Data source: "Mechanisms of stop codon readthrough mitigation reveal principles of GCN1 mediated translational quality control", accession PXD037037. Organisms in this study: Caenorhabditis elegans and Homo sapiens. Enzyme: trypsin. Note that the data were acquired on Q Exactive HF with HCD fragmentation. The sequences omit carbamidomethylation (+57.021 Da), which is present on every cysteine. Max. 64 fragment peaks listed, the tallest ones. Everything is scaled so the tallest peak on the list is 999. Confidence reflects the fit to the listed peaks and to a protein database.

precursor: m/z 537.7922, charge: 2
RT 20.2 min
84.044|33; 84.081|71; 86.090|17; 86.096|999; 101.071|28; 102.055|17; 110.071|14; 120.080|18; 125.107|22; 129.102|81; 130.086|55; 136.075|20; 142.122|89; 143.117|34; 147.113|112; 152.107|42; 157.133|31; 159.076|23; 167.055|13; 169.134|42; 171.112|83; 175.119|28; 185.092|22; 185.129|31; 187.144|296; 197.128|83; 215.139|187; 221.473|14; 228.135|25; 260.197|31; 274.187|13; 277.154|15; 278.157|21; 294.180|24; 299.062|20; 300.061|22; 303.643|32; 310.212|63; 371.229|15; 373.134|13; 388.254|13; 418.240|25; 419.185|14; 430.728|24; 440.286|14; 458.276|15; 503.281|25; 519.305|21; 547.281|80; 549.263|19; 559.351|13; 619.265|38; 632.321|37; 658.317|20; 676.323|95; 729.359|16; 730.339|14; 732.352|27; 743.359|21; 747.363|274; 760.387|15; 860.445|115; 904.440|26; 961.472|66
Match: LTIAEERDK
How sure: confident
Modifications: none
Formula: C45H79N13O17
Precursor error: -1.7 ppm
Cleavages seen: 6 of 8
Order taken from the database: L1-T2, R7-D8
Annotated peaks:
84.044|33 (immonium E-H2O); 84.081|71 (immonium K-NH3); 86.090|17 (n/a); 86.096|999 (immonium L/I); 101.071|28 (n/a); 102.055|17 (immonium E); 110.071|14 (n/a); 120.080|18 (n/a); 125.107|22 (n/a); 129.102|81 (y1-H2O); 130.086|55 (y1-NH3); 136.075|20 (n/a); 142.122|89 (n/a); 143.117|34 (n/a); 147.113|112 (y1); 152.107|42 (n/a); 157.133|31 (internal IA-CO); 159.076|23 (n/a); 167.055|13 (n/a); 169.134|42 (n/a); 171.112|83 (n/a); 175.119|28 (n/a); 185.092|22 (n/a); 185.129|31 (internal IA); 187.144|296 (a2); 197.128|83 (b2-H2O); 215.139|187 (b2); 221.473|14 (n/a); 228.135|25 (n/a); 260.197|31 (n/a); 274.187|13 (n/a); 277.154|15 (n/a); 278.157|21 (n/a); 294.180|24 (n/a); 299.062|20 (n/a); 300.061|22 (n/a); 303.643|32 (n/a); 310.212|63 (b3-H2O); 371.229|15 (n/a); 373.134|13 (n/a); 388.254|13 (n/a); 418.240|25 (y3); 419.185|14 (n/a); 430.728|24 (y7^2); 440.286|14 (n/a); 458.276|15 (n/a); 503.281|25 (n/a); 519.305|21 (n/a); 547.281|80 (y4); 549.263|19 (n/a); 559.351|13 (n/a); 619.265|38 (n/a); 632.321|37 (n/a); 658.317|20 (y5-H2O); 676.323|95 (y5); 729.359|16 (n/a); 730.339|14 (y6-NH3); 732.352|27 (n/a); 743.359|21 (n/a); 747.363|274 (y6); 760.387|15 (n/a); 860.445|115 (y7); 904.440|26 (n/a); 961.472|66 (n/a)
Probable co-eluting peptide: LGGSQEDQIK, charge 2, m/z 537.77; its peaks: b2 171.112; b3 228.135; y2 260.197; y3 388.254; y4 503.281; y5 632.321; y6 760.387; y8 904.440